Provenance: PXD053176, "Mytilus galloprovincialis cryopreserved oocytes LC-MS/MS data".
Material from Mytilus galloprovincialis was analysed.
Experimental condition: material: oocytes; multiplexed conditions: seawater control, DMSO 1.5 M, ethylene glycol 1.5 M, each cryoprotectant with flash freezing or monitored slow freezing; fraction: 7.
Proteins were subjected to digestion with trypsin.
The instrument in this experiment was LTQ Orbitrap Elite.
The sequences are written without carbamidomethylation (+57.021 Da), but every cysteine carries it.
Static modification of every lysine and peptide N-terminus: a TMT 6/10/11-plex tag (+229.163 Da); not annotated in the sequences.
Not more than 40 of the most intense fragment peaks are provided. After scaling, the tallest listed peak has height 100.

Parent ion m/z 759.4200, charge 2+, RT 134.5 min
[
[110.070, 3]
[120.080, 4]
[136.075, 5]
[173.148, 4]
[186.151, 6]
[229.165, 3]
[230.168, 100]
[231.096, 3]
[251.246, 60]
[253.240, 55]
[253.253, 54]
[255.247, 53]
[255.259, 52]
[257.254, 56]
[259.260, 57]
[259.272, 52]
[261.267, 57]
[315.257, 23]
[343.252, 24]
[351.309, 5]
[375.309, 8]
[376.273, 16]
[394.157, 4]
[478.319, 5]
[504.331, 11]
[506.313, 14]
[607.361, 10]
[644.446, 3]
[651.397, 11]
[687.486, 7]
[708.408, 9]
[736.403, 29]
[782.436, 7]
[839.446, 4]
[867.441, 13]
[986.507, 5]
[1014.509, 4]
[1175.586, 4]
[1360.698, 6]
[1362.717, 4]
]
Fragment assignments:
cleaved tag: 230.168
b4: 736.403
b1: 343.252
a1: 315.257
y1: 376.273
b2: 506.313
b5: 867.441
y2: 504.331
y3: 651.397
b3: 607.361
a4: 708.408
y4: 782.436
Y immonium: 136.075
a2: 478.319
a6: 986.507
F immonium: 120.080
b6: 1014.509
y7: 1175.586
a5: 839.446
internal YTE: 394.157
Leading candidate: LYTEMFQK
Conf.: very high, 99%
Modified residues: only the fixed ones; Error: -7.3 ppm; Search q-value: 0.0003; Protein: Uncharacterized protein (MGAL_10B064782, A0A8B6HDP9); Species: Mytilus galloprovincialis